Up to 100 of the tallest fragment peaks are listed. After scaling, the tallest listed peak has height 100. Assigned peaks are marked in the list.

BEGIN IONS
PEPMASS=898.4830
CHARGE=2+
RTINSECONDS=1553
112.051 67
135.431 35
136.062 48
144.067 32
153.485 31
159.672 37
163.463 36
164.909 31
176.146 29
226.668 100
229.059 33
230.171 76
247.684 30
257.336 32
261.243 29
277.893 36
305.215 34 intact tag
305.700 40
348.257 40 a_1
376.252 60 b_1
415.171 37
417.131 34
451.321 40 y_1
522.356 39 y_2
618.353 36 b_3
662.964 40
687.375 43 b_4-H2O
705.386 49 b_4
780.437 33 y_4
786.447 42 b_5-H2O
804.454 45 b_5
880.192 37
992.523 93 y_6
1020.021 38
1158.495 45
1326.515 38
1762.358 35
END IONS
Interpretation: (tmtpro)-AQNSVPDEEAK(tmtpro) 99%
Mods: a TMTpro tag on the N-terminus and a TMTpro tag on K11; Precursor mass error: -5.3 ppm; Intensity explained: 35%; Bond coverage: 7 of 10; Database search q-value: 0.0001; Organism: Homo sapiens; Neutral mass: 1794.951 Da

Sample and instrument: Species sampled: Homo sapiens. Digestion protease: trypsin. Spectra from Orbitrap Exploris 480, fragmentation method HCD.